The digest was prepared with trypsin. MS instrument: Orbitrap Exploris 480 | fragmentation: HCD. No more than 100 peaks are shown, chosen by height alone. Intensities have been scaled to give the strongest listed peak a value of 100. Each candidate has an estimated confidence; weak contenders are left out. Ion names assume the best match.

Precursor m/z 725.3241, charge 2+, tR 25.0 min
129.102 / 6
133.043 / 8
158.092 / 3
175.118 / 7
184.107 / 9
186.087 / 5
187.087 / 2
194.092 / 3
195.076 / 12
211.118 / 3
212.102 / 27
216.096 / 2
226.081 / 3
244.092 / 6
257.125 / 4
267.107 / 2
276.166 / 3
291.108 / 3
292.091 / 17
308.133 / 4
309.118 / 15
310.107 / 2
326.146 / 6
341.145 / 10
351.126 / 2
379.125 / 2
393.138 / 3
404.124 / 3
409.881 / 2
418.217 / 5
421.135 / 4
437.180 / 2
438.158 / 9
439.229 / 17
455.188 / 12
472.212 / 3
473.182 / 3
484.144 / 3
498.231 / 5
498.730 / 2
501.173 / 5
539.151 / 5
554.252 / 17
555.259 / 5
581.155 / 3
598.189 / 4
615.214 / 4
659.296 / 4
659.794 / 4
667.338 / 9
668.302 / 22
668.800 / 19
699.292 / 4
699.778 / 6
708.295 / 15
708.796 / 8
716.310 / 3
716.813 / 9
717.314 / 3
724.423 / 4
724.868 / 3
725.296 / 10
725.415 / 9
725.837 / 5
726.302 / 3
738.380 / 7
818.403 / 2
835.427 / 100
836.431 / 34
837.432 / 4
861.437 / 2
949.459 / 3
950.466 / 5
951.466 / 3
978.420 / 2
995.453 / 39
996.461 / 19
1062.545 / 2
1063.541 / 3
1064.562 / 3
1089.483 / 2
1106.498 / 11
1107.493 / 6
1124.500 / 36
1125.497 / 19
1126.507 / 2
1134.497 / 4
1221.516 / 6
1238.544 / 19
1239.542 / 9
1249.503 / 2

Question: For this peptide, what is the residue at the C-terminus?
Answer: Residue: arginine (R).

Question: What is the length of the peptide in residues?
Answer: Peptide length = 12 residues.

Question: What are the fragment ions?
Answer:
mz,ion
133.043,immonium C(cam)
158.092,y(1)-NH3+
175.118,y(1)+
184.107,a(2)+
194.092,b(2)-H2O+
195.076,b(2)-NH3+
212.102,b(2)+
216.096,int. NE-CO
226.081,int. NE-H2O
244.092,int. NE
276.166,y(2)+
308.133,b(3)-H2O+
309.118,b(3)-NH3+
326.146,b(3)+
341.145,int. PNE
404.124,int. NEC[Carbamidomethyl]
418.217,y(7)++
437.180,b(4)-H2O+
438.158,b(4)-NH3+
439.229,y(3)+
455.188,b(4)+
498.231,y(8)++
498.730,y(8)++ M+1
501.173,int. PNEC[Carbamidomethyl]
554.252,y(4)+
555.259,y(4)+ M+1
598.189,b(5)-NH3+
615.214,b(5)+
659.296,y(11)-H2O++
659.794,y(11)-NH3++
667.338,y(5)+
668.302,y(11)++
668.800,y(11)++ M+1
716.310,precursor-H2O++
716.813,precursor-NH3++
717.314,precursor-NH3++ M+1
738.380,y(6)+
818.403,y(7)-NH3+
835.427,y(7)+
836.431,y(7)+ M+1
837.432,y(7)+ M+2
978.420,y(8)-NH3+
995.453,y(8)+
996.461,y(8)+ M+1
1106.498,y(9)-H2O+
1107.493,y(9)-H2O+ M+1
1124.500,y(9)+
1125.497,y(9)+ M+1
1126.507,y(9)+ M+2
1221.516,y(10)-NH3+
1238.544,y(10)+
1239.542,y(10)+ M+1

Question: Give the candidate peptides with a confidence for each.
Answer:
1) NPNEC[Carbamidomethyl]PAIDYTR (confidence 0.99)

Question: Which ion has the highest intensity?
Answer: m/z 835.427 corresponds to y(7)+, i.e. the last 7 residues (PAIDYTR), charge 1+.

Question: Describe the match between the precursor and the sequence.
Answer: The calculated value is m/z 725.3250, and the resulting error is -1.2 ppm.

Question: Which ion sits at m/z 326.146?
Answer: The ion b(3)+ gives the peak at m/z 326.146; it corresponds to the first 3 residues (NPN), charge 1+.